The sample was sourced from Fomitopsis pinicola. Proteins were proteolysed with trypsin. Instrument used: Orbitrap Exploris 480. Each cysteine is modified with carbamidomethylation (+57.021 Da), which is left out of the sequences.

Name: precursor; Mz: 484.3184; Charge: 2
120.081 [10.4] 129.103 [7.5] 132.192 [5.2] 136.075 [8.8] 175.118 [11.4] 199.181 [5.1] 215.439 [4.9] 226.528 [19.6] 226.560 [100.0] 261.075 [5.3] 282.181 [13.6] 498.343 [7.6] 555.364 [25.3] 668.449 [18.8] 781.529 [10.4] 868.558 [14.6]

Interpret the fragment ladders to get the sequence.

Given a precursor m/z of 484.3184 and a charge of 2+, the neutral mass equals 966.622 Da.

y series, C-terminal end first, starting from the mass of water plus a proton (19.018):
y1 175.118: +156.100 = R
y ion 498.343: +323.225 = an unresolved gap
y ion 555.364: +57.021 = G
y ion 668.449: +113.085 = L/I
y ion 781.529: +113.080 = L/I
y ion 868.558: +87.029 = S
Last y ion to whole peptide (MH+): 99.07 = V

Result: VSLLG(323.225 Da)R, incomplete where a mass is shown. Any L could be I.

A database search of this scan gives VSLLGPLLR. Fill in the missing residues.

The gap of 323.225 is PLL, calculated 323.221.
Whole peptide: calculated 966.623 Da, measured 966.622.

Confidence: firm, 99%
Fragment assignments: 175.118 (y1); 282.181 (b3-H2O); 498.343 (y4); 555.364 (y5); 668.449 (y6); 781.529 (y7); 868.558 (y8)